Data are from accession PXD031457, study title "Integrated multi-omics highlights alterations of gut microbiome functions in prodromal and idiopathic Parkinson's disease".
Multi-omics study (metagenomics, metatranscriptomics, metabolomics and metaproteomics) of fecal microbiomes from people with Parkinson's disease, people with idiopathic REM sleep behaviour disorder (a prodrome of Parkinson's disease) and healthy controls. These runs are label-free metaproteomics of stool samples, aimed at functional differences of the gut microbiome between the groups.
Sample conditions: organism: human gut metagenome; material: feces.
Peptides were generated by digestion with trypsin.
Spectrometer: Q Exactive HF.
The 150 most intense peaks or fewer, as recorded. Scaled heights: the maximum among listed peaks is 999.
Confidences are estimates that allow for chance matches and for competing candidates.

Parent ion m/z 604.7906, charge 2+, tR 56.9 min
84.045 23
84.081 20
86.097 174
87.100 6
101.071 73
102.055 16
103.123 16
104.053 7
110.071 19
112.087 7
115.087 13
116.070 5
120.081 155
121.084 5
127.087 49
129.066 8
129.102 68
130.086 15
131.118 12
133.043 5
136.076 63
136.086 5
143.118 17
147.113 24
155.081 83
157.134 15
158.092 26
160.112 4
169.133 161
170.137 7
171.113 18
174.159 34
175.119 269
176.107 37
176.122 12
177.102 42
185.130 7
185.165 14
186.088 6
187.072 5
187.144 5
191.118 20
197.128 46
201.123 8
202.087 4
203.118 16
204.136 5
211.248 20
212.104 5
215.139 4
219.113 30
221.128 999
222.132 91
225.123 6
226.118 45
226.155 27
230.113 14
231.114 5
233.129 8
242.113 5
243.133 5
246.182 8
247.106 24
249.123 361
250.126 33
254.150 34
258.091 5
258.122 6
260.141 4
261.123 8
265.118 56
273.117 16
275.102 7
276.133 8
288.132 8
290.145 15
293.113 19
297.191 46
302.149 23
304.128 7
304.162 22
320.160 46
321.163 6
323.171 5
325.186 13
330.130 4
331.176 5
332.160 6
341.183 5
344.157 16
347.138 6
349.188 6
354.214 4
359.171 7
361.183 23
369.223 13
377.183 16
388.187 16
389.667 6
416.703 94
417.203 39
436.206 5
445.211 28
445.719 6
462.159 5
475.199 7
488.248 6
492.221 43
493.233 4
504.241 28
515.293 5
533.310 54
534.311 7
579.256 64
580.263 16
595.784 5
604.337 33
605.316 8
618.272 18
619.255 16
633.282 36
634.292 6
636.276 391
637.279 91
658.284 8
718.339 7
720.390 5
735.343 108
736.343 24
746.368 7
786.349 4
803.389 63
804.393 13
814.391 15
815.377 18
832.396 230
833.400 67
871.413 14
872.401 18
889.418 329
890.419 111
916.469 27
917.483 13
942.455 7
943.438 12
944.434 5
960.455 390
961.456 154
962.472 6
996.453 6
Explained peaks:
m/z 175.119: y1 +R
m/z 290.145: y2 +D
m/z 361.183: y3 +A
m/z 492.221: y4 +M
m/z 579.256: y5 +S
m/z 636.276: y6 +G
m/z 735.343: y7 +V
m/z 832.396: y8 +P
m/z 416.703: y8 2+
m/z 889.418: y9 +G
m/z 445.211: y9 2+
m/z 960.455: y10 +A
m/z 249.123: b2 +TF
m/z 320.160: b3 +A
m/z 377.183: b4 +G
m/z 158.092: y1-NH3
m/z 273.117: y2-NH3
m/z 344.157: y3-NH3
m/z 475.199: y4-NH3
m/z 619.255: y6-NH3
m/z 814.391: y8-H2O
m/z 815.377: y8-NH3
m/z 871.413: y9-H2O
m/z 436.206: y9-H2O 2+
m/z 302.149: b3-H2O
m/z 359.171: b4-H2O
m/z 221.128: a2
m/z 349.188: a4
m/z 595.784: p-H2O 2+
m/z 101.071: AG-CO internal
m/z 127.087: GP-CO internal
m/z 129.066: AG internal
m/z 155.081: GP internal
m/z 169.133: PV-CO internal
m/z 187.072: AD internal
m/z 191.118: FA-CO internal
m/z 197.128: PV internal
m/z 219.113: FA internal
m/z 226.118: AGP internal
m/z 254.150: GPV internal
m/z 276.133: FAG internal
m/z 325.186: AGPV internal
m/z 341.183: PVGS internal
m/z 347.138: GSMA internal
m/z 104.053: imm(M)
m/z 112.087: imm(R-NH3)
m/z 120.081: imm(F)
m/z 121.084: imm(F) M+1
m/z 170.137: PV-CO internal M+1
m/z 176.122: y1 M+1
m/z 222.132: a2 M+1
m/z 250.126: b2 M+1
m/z 321.163: b3 M+1
m/z 417.203: y8 2+ M+1
m/z 580.263: y5 M+1
m/z 637.279: y6 M+1
m/z 736.343: y7 M+1
m/z 833.400: y8 M+1
m/z 890.419: y9 M+1
m/z 961.456: y10 M+1
Leading candidate: TFAGPVGSMADR [high]
Molecular formula: C51H81N15O17S
Theoretical neutral mass: 1207.5656 Da
Matched intensity: 77%
Bonds covered: 10 of 11
Measured neutral mass: 1207.567 Da